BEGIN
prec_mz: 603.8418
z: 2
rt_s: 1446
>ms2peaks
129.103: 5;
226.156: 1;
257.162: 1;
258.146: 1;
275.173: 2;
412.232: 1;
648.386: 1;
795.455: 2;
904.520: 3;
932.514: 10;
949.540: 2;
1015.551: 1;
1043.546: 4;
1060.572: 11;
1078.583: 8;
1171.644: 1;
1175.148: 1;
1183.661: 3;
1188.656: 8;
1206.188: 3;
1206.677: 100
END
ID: RIYSKFHQK
Probability correct: 99%
Next best: none in contention
Theoretical neutral mass: 1205.6669 Da
Precursor mass error: +1.8 ppm
Intensity explained: 83%
Backbone bonds with an ion: 4 of 8
Protein match: Protein MMS22-like (MMS22L, Q6ZRQ5)
Taxon: Homo sapiens
Measured neutral mass: 1205.669 Da
Order not fixed by the main ion series: R1-K5
Labelled peaks:
129.103 y1-18
257.162 y2-18
258.146 y2-17
275.173 y2
412.232 y3
648.386 b5
795.455 b6
904.520 a7
932.514 b7
1043.546 b8-17
1060.572 b8
1206.677 prec

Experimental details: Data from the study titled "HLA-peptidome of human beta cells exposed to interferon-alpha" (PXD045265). The sample was sourced from Homo sapiens. Sample conditions: strain: ECN90 beta-cell line; material: pancreatic beta cells; treatment: interferon-alpha; fraction: even HPLC fractions pool. The peptides were measured without protease digestion. Data acquired on Q Exactive HF.